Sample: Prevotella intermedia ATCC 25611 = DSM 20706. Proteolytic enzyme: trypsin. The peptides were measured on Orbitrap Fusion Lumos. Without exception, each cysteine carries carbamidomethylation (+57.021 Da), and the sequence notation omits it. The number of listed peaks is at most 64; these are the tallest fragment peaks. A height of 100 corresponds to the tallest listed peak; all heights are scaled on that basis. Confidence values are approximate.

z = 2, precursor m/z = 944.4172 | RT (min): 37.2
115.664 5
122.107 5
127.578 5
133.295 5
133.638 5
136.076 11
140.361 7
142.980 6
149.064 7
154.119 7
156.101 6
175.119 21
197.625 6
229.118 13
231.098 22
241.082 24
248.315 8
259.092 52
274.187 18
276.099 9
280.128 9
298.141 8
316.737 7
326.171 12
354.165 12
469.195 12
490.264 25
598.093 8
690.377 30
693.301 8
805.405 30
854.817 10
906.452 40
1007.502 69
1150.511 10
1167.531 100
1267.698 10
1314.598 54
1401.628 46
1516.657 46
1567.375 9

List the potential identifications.
EEIDSFCTTDTVSEVR
Confidence in the match: confident, 99%
Alternative assignments: nothing close

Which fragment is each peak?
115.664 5 unassigned
122.107 5 unassigned
127.578 5 unassigned
133.295 5 unassigned
133.638 5 unassigned
136.076 11 unassigned
140.361 7 unassigned
142.980 6 unassigned
149.064 7 unassigned
154.119 7 unassigned
156.101 6 unassigned
175.119 21 y1
197.625 6 unassigned
229.118 13 internal ID
231.098 22 a2
241.082 24 b2-H2O
248.315 8 unassigned
259.092 52 b2
274.187 18 y2
276.099 9 unassigned
280.128 9 unassigned
298.141 8 unassigned
316.737 7 unassigned
326.171 12 unassigned
354.165 12 b3-H2O
469.195 12 b4-H2O
490.264 25 y4
598.093 8 unassigned
690.377 30 y6
693.301 8 unassigned
805.405 30 y7
854.817 10 unassigned
906.452 40 y8
1007.502 69 y9
1150.511 10 y10-NH3
1167.531 100 y10
1267.698 10 unassigned
1314.598 54 y11
1401.628 46 y12
1516.657 46 y13
1567.375 9 unassigned